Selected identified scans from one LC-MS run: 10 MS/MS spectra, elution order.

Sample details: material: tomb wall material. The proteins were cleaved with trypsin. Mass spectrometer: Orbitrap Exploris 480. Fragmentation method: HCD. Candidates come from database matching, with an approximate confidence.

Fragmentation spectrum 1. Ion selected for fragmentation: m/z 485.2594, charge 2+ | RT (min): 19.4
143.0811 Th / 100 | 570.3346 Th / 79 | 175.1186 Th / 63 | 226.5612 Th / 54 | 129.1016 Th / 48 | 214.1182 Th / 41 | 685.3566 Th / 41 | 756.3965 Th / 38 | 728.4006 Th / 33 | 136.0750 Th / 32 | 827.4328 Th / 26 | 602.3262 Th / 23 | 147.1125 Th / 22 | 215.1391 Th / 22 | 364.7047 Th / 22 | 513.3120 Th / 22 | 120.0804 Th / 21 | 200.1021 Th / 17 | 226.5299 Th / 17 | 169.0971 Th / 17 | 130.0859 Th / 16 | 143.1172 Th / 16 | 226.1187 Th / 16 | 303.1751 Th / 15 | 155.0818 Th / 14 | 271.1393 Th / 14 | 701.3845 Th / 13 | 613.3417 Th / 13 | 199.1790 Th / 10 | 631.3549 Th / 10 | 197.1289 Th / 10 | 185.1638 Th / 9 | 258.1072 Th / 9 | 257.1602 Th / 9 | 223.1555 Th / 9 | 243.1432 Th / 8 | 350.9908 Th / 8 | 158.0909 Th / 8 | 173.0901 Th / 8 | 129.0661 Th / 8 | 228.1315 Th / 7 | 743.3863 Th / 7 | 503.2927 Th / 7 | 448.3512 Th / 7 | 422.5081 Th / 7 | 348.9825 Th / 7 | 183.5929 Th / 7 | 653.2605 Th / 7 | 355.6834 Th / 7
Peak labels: 129.0661 int(AG); 143.0811 b2; 155.0818 int(GP); 158.0909 y1-NH3; 175.1186 y1; 214.1182 b3; 257.1602 y5++; 258.1072 int(AAD); 303.1751 y3; 513.3120 y5; 570.3346 y6; 685.3566 y7; 756.3965 y8; 827.4328 y9
Best match: AAAADGPLAGR (high)
Precursor mass error: +0.3 ppm
Cleavages seen: 7 of 10
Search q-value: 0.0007

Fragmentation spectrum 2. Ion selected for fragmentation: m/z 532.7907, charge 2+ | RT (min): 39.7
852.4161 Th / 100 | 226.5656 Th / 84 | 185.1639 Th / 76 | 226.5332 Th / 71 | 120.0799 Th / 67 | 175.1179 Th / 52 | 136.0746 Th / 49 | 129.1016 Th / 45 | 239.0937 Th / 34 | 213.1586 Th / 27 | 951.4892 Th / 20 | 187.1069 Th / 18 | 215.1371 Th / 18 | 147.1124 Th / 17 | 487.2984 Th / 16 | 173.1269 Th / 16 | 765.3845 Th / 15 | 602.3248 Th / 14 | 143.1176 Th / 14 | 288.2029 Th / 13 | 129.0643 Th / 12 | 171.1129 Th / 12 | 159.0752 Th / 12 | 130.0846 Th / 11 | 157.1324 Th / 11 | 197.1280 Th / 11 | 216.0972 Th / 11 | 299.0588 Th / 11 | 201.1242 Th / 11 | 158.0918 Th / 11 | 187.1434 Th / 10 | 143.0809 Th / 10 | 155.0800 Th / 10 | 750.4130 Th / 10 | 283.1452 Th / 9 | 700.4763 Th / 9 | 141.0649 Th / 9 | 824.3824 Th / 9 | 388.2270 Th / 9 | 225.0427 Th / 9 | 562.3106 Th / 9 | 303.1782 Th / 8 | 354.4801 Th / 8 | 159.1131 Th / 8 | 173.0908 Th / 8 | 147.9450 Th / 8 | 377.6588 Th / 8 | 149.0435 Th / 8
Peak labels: 136.0746 imm(Y); 158.0918 y1-NH3; 175.1179 y1; 185.1639 a2; 213.1586 b2; 388.2270 y4; 487.2984 y5; 602.3248 y6; 765.3845 y7; 852.4161 y8; 951.4892 y9
Best match: IVSYDVVGGR (high)
Precursor mass error: +0.6 ppm
Cleavages seen: 7 of 9
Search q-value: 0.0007

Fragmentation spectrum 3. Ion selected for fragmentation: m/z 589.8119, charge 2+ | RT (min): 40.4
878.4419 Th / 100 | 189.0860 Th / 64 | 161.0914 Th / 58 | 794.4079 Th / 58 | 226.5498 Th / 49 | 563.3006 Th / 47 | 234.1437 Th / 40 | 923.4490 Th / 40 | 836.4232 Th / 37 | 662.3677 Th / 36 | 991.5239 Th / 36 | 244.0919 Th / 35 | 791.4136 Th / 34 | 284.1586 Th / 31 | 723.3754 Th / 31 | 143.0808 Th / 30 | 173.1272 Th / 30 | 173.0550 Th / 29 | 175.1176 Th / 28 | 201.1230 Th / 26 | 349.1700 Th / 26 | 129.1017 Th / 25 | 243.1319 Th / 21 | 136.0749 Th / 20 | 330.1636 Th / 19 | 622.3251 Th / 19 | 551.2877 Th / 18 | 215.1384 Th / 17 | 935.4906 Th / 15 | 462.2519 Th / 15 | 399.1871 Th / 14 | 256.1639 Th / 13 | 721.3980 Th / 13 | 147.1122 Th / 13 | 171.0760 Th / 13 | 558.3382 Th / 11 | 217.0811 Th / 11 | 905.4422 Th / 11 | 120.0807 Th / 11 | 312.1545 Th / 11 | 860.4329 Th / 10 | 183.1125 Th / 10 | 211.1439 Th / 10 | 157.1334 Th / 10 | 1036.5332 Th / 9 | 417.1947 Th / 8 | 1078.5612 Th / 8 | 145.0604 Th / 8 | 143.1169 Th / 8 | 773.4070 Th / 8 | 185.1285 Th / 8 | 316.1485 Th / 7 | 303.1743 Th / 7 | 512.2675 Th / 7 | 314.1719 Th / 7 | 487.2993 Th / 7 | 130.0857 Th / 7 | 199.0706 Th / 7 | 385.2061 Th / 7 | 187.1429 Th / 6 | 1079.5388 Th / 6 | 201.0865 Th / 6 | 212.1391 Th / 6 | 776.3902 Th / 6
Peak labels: 120.0807 imm(F); 143.0808 b2; 175.1176 y1; 256.1639 b3; 385.2061 b4; 551.2877 y4; 622.3251 y5; 723.3754 y6; 776.3902 y7-H2O; 794.4079 y7; 905.4422 y8-H2O; 923.4490 y8; 1036.5332 y9
Best match: AALEATAFQTR (high)
Precursor mass error: +0.1 ppm
Cleavages seen: 7 of 10
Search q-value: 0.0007

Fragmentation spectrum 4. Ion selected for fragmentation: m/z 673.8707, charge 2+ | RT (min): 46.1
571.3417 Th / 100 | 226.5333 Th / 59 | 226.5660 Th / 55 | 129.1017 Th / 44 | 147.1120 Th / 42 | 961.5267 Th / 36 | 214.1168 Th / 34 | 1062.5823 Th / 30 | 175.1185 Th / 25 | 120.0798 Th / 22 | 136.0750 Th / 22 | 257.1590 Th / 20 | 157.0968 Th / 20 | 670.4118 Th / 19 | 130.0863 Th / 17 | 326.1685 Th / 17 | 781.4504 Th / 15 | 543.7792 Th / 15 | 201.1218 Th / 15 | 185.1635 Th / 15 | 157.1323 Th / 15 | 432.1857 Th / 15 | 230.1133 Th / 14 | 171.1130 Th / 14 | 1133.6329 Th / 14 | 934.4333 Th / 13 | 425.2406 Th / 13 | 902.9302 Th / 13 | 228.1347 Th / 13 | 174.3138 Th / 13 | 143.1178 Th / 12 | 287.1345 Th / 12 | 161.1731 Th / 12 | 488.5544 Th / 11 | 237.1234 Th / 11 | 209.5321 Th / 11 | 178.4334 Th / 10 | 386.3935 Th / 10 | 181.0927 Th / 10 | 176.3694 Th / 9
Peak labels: 129.1017 a2; 130.0863 y1-NH3; 136.0750 imm(Y); 147.1120 y1; 157.0968 b2; 214.1168 b3; 228.1347 int(QV); 230.1133 int(GAT); 287.1345 int(GGAT); 326.1685 int(PVE); 425.2406 int(VPVE); 571.3417 y5; 670.4118 y6; 781.4504 y7-NH3; 961.5267 y8; 1062.5823 y9; 1133.6329 y10
Best match: VGGATYQVPVEVK (high)
Precursor mass error: +2.0 ppm
Cleavages seen: 7 of 12
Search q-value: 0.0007

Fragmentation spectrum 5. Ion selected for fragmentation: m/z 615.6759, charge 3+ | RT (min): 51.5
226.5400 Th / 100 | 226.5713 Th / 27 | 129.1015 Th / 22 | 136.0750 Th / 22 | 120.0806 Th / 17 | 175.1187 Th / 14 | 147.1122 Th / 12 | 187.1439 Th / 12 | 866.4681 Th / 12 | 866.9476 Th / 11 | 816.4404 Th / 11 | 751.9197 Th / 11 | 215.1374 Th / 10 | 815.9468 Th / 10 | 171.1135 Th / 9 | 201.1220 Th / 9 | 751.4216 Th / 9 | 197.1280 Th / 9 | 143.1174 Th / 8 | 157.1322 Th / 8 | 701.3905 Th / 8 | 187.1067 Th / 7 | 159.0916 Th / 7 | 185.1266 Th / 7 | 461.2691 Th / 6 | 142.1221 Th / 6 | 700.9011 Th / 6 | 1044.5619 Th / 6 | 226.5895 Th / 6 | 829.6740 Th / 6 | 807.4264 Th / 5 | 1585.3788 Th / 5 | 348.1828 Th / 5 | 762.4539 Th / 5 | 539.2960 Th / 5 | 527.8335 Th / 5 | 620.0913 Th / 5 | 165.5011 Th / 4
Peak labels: 129.1015 y1-H2O; 136.0750 imm(Y); 147.1122 y1; 187.1439 a2; 197.1280 b2-H2O; 215.1374 b2; 348.1828 y4; 461.2691 y5; 700.9011 y13++; 751.4216 y14++; 751.9197 y14++ 13C; 807.4264 y15-NH3++; 815.9468 y15++; 866.4681 y16++
Best match: LTETPERPYVVVLGGSK (fairly high)
Precursor mass error: +0.8 ppm
Cleavages seen: 7 of 16
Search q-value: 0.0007

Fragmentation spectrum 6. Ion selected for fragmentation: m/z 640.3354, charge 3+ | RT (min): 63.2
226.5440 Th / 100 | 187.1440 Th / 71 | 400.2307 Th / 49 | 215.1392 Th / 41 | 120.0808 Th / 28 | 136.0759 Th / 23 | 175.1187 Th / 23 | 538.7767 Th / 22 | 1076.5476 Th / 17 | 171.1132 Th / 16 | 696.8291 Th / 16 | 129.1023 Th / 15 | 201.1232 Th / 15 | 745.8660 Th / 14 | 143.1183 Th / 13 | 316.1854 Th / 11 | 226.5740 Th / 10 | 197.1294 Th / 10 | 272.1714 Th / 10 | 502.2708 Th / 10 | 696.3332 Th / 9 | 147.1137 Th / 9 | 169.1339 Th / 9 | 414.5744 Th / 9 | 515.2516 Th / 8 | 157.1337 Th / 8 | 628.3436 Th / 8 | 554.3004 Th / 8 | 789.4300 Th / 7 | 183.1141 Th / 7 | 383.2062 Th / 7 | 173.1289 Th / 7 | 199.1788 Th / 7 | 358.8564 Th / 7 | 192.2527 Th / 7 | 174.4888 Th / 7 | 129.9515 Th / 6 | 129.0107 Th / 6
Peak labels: 143.1183 int(VA-CO); 171.1132 int(VA); 175.1187 y1; 187.1440 a2; 197.1294 b2-H2O; 215.1392 b2; 316.1854 b3; 383.2062 y6++; 400.2307 y3; 515.2516 y4; 538.7767 y9++; 628.3436 y5; 696.3332 y12++; 696.8291 y12++ 13C; 745.8660 y13++; 1076.5476 y9
Best match: TLTIVAEDPVDHLDPQR (high)
Precursor mass error: +2.5 ppm
Cleavages seen: 10 of 16
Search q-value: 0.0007

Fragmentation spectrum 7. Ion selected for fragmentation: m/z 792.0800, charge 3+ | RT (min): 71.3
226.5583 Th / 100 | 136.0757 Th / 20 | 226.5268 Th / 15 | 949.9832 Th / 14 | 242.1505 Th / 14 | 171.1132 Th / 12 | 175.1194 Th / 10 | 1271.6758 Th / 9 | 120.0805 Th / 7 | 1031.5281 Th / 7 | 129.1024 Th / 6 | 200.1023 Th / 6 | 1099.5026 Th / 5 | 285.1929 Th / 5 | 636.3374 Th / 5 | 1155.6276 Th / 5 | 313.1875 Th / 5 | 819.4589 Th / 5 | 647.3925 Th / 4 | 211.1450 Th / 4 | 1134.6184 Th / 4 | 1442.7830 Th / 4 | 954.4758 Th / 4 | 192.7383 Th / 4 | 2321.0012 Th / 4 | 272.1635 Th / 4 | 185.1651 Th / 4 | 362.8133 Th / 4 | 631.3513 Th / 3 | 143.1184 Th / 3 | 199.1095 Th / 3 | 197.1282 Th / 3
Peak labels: 136.0757 imm(Y); 143.1184 a2; 171.1132 b2; 175.1194 y1; 200.1023 int(GAA); 242.1505 b3; 285.1929 a4; 313.1875 b4; 636.3374 y11++; 647.3925 y5; 1031.5281 y18++; 1134.6184 y10; 1271.6758 y11
Best match: IGAAYPTC[Carbamidomethyl]VGIHSDITAPYLVR (fairly high)
Precursor mass error: +1.3 ppm
Cleavages seen: 7 of 21
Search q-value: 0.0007

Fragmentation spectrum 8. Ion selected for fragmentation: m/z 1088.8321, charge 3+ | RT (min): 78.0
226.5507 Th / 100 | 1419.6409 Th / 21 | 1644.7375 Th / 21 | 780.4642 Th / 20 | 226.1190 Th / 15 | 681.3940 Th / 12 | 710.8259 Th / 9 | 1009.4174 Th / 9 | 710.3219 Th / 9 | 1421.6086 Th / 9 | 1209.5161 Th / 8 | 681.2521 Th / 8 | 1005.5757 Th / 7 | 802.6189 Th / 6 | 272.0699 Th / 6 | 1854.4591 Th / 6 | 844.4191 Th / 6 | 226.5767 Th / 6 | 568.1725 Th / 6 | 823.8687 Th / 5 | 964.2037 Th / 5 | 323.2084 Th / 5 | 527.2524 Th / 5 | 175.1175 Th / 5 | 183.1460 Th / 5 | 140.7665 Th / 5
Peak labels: 175.1175 y1; 272.0699 b2-H2O; 323.2084 int(PPK); 568.1725 b4; 681.2521 b5; 710.3219 y12++; 710.8259 y12++ 13C; 1009.4174 y8; 1209.5161 y10; 1419.6409 y12; 1644.7375 y14
Best match: [Acetyl]-SC[Carbamidomethyl]YDLC[Carbamidomethyl]PPKTSVAVPQPIAESC[Carbamidomethyl]NELC[Carbamidomethyl]AR (fairly high)
Precursor mass error: +0.8 ppm
Cleavages seen: 7 of 27
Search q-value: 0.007

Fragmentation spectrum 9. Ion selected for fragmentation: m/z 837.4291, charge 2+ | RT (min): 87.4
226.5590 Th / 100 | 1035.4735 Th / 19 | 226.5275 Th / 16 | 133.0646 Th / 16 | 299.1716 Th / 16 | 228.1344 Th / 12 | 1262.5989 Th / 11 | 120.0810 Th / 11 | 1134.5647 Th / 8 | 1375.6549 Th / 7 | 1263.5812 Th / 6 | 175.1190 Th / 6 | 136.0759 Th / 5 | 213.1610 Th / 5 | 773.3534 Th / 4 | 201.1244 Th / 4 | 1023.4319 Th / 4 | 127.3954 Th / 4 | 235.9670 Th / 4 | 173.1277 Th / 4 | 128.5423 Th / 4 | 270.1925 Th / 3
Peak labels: 175.1190 y1; 228.1344 b2; 270.1925 y2-H2O; 299.1716 b3; 1035.4735 y9; 1262.5989 y11
Best match: LNAIQVGETAEEMLR (fairly high)
Precursor mass error: -1.1 ppm
Cleavages seen: 5 of 14
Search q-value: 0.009

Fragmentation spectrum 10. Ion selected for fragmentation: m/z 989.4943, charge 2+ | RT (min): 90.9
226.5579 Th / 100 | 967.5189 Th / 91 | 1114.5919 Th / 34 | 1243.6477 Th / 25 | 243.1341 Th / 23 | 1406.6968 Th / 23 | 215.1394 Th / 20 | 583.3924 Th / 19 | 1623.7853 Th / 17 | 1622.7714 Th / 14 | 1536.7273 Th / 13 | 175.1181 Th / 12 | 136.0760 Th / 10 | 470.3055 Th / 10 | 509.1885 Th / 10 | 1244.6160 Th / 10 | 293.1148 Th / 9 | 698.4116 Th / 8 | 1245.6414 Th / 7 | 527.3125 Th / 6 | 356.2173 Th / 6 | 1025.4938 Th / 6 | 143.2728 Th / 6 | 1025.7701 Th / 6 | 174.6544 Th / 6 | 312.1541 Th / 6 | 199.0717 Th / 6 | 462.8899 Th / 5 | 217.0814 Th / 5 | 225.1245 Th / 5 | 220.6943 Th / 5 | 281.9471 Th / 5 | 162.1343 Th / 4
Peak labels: 136.0760 imm(Y); 175.1181 y1; 199.0717 int(SE-H2O); 215.1394 a2; 217.0814 int(SE); 225.1245 b2-H2O; 243.1341 b2; 293.1148 int(EY); 356.2173 b3; 470.3055 y4; 509.1885 int(SEYE); 583.3924 y5; 698.4116 y6; 967.5189 y9; 1114.5919 y10; 1406.6968 y12; 1622.7714 y14; 1623.7853 y14 13C
Best match: ELLSEYEFPGDDIPVVR (high)
Precursor mass error: +0.5 ppm
Cleavages seen: 9 of 16
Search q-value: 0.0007